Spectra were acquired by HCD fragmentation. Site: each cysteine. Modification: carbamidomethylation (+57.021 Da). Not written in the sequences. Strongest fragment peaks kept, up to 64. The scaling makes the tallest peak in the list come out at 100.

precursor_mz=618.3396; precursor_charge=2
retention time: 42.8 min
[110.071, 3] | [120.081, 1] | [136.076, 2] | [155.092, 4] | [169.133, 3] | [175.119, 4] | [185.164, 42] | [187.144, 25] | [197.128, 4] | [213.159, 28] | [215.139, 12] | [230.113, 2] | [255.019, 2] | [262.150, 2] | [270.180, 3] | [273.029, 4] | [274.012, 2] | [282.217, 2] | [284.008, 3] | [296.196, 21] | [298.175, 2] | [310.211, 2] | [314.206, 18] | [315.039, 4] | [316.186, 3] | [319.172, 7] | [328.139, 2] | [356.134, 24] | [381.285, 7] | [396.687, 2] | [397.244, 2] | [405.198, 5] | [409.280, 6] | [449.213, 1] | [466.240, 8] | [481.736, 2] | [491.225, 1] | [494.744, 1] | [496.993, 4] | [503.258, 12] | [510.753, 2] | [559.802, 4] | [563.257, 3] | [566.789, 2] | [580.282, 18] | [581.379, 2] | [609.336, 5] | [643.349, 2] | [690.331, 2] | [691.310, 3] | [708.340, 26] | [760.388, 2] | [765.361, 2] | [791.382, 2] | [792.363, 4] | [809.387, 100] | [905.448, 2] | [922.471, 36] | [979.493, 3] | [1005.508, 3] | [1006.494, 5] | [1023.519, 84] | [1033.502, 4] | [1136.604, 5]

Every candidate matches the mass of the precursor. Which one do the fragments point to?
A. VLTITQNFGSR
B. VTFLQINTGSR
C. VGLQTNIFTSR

A, that is, VLTITQNFGSR. Matched b and y ions: 13 for A, 4 for B and 4 for C.

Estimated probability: 0.99
Peaks accounted for: {"y1": 175.119, "y2": 262.150, "y3": 319.172, "y4": 466.240, "y5": 580.282, "y6": 708.340, "y7": 809.387, "y7^2": 405.198, "y8": 922.471, "y9": 1023.519, "y10": 1136.604, "b2": 213.159, "b3": 314.206, "y4-NH3": 449.213, "y5-NH3": 563.257, "y6-H2O": 690.331, "y6-NH3": 691.310, "y7-H2O": 791.382, "y7-NH3": 792.363, "y7-NH3^2": 396.687, "y8-NH3": 905.448, "y9-H2O": 1005.508, "y9-NH3": 1006.494, "y9-H2O^2": 503.258, "y10-H2O^2": 559.802, "b3-H2O": 296.196, "b4-H2O": 409.280, "a2": 185.164, "precursor-H2O^2": 609.336, "internal LT-CO": 187.144, "internal LT-H2O": 197.128, "internal LT": 215.139, "internal TQ": 230.113, "internal TIT-H2O": 298.175, "internal TIT": 316.186, "internal TQNF": 491.225, "imm F": 120.081}